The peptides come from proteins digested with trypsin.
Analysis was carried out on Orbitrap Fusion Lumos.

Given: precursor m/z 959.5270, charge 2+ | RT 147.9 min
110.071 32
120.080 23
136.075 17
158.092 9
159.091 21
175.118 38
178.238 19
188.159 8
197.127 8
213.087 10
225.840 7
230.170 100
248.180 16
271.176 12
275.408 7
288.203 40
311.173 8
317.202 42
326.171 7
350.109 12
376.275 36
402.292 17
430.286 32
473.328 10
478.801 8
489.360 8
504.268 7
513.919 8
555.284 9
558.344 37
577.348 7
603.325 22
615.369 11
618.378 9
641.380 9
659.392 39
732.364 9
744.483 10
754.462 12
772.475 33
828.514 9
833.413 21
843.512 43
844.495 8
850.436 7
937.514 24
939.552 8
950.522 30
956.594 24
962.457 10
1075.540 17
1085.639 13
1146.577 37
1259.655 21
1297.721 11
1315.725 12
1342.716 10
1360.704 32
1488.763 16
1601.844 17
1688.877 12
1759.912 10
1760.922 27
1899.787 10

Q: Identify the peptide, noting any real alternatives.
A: (+229.16)-SLQTLALETEWELR (prob. 99%)

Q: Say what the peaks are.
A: 175.118 = y1 | 288.203 = y2 | 603.325 = y4 | 732.364 = y5 | 833.413 = y6 | 962.457 = y7 | 1075.540 = y8 | 1146.577 = y9 | 1259.655 = y10 | 1360.704 = y11 | 1488.763 = y12 | 1601.844 = y13 | 317.202 = b1 | 430.286 = b2 | 558.344 = b3 | 659.392 = b4 | 772.475 = b5 | 843.512 = b6 | 956.594 = b7 | 1085.639 = b8 | 1315.725 = b10 | 158.092 = y1-NH3 | 271.176 = y2-NH3 | 641.380 = b4-H2O | 754.462 = b5-H2O | 1297.721 = b10-H2O | 402.292 = a2 | 744.483 = a5 | 950.522 = parent-H2O 2+ | 159.091 = imm(W) | 230.170 = tag ion

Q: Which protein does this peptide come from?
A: ER membrane protein complex subunit 1 (EMC1, A0ABI7ZPV3), residues 268 to 281.

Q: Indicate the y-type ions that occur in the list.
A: y1, y2, y4, y5, y6, y7, y8, y9, y10, y11, y12 and y13.

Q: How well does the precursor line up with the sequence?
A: The m/z calculates to 959.5278, so the error is -0.8 ppm.